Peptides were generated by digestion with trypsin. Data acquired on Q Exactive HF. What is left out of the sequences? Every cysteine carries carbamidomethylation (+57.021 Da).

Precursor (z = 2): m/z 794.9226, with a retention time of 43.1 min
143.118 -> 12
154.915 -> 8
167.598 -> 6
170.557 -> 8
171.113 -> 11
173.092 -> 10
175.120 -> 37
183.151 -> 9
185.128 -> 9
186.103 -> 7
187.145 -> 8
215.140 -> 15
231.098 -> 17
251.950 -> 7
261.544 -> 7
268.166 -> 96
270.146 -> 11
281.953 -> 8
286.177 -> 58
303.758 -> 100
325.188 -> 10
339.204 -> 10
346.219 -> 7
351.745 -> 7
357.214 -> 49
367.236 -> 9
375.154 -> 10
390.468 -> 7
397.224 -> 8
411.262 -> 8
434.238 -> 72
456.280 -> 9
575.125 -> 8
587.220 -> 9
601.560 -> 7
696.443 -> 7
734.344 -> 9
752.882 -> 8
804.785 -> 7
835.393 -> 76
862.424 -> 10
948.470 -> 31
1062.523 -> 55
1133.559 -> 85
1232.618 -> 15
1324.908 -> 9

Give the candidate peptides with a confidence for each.
ATLAVANITNADSATR
Est. probability: 0.99
Competing matches: n/a

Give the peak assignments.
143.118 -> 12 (internal-AV-CO)
154.915 -> 8 (?)
167.598 -> 6 (?)
170.557 -> 8 (?)
171.113 -> 11 (internal-AV)
173.092 -> 10 (b2)
175.120 -> 37 (y1)
183.151 -> 9 (?)
185.128 -> 9 (internal-LA)
186.103 -> 7 (?)
187.145 -> 8 (internal-TL-CO)
215.140 -> 15 (internal-TL)
231.098 -> 17 (?)
251.950 -> 7 (?)
261.544 -> 7 (?)
268.166 -> 96 (b3-H2O)
270.146 -> 11 (?)
281.953 -> 8 (?)
286.177 -> 58 (b3)
303.758 -> 100 (?)
325.188 -> 10 (?)
339.204 -> 10 (b4-H2O)
346.219 -> 7 (?)
351.745 -> 7 (?)
357.214 -> 49 (b4)
367.236 -> 9 (?)
375.154 -> 10 (internal-DSAT)
390.468 -> 7 (?)
397.224 -> 8 (?)
411.262 -> 8 (?)
434.238 -> 72 (y4)
456.280 -> 9 (b5)
575.125 -> 8 (?)
587.220 -> 9 (?)
601.560 -> 7 (?)
696.443 -> 7 (?)
734.344 -> 9 (y7)
752.882 -> 8 (?)
804.785 -> 7 (?)
835.393 -> 76 (y8)
862.424 -> 10 (?)
948.470 -> 31 (y9)
1062.523 -> 55 (y10)
1133.559 -> 85 (y11)
1232.618 -> 15 (y12)
1324.908 -> 9 (?)

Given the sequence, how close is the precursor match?
Calculation gives m/z 794.9181, hence an error of +5.7 ppm.

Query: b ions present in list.
b2, b3, b4 and b5.

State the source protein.
Stomatin (STOM, F6RA08), residues 129 to 144; number of other genes with the same peptide: 1.